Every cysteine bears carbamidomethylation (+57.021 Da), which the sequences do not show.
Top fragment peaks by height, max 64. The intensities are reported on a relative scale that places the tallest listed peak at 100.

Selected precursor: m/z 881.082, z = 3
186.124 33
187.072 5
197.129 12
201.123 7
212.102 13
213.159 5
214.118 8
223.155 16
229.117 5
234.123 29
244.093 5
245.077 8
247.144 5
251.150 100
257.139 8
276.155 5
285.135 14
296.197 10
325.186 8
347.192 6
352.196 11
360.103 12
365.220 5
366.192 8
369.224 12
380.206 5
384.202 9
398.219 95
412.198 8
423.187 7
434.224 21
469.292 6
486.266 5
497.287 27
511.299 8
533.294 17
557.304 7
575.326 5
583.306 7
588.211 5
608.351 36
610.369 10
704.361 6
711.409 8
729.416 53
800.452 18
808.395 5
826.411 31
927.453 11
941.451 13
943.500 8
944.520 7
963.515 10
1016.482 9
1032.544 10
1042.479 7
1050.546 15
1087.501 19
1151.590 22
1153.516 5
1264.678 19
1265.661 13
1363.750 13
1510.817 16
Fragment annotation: 186.124 (a2) | 826.411 (y8) | 927.453 (y9) | 214.118 (b2) | 1042.479 (y10) | 557.304 (y5) | 1153.516 (y11-NH3) | 808.395 (y8-H2O) | 486.266 (y4)
Candidate sequences:
1. NVDEDIDVLTDELQDTPGDAHTTK | strong, 90%
Monoisotopic mass: 2640.2039 Da
Matched intensity: 12%
Bond coverage: 6 of 23
Source protein: Leucine rich repeat protein (LMXM_28_1990, E9B018)
Location: 516-539
Protein's organism: Leishmania mexicana
Stretches of unproven order: N1-V2, D3-Q14, P17-D19, H21-K24
Apparently also in the isolation window: IHFVLTSYAPVVSAEK, 2+, precursor 880.98. Ions: 251.150 (b2) | 276.155 (y2) | 347.192 (y3) | 398.219 (b3) | 434.224 (y4) | 497.287 (b4) | 533.294 (y5) | 610.369 (b5) | 729.416 (y7) | 800.452 (y8) | 963.515 (y9) | 1032.544 (b9) | 1050.546 (y10) | 1151.590 (y11) | 1264.678 (y12) | 1363.750 (y13) | 1510.817 (y14)

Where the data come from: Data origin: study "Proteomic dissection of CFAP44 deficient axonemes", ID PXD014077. This one is from Leishmania mexicana MHOM/GT/2001/U1103. The sample: strain: MHOM/GT/2001/U1103 Cas9 T7; material: flagellar skeletons (axonemes) of promastigotes; genotype: parental (Cas9 T7); extract: detergent- and salt-insoluble flagellar skeleton fraction. The protease used was trypsin. Precursors were fragmented using HCD; instrument: Q Exactive.